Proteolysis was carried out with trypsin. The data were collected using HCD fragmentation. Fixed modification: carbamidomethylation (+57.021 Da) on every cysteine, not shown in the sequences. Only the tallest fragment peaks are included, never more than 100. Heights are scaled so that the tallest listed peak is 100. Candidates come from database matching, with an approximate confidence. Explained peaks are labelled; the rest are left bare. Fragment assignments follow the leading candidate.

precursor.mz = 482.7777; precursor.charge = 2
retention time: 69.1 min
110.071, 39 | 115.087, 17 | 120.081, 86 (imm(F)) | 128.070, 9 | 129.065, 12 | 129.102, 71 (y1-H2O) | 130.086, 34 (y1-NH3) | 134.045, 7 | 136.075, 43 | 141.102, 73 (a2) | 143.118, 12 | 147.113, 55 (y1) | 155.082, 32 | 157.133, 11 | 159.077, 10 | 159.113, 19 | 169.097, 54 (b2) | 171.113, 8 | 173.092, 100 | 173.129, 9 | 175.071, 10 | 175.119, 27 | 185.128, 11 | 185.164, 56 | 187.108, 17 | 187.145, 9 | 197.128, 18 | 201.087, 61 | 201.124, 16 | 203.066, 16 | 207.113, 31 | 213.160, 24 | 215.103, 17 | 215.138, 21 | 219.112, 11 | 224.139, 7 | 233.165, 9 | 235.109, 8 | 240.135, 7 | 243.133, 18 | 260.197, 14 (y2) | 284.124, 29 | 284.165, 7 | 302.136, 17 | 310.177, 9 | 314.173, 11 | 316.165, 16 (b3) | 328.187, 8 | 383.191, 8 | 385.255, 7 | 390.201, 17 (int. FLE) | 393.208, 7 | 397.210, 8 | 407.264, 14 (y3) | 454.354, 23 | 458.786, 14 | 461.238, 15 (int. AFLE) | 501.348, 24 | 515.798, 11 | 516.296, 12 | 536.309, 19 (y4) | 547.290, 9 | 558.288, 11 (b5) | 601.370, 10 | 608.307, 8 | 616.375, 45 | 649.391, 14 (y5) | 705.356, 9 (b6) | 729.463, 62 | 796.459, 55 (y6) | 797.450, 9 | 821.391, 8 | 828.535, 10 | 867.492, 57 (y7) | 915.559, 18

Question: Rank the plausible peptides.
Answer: {"PAFLEFLK": 0.99}

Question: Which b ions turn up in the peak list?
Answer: b2, b3, b5 and b6.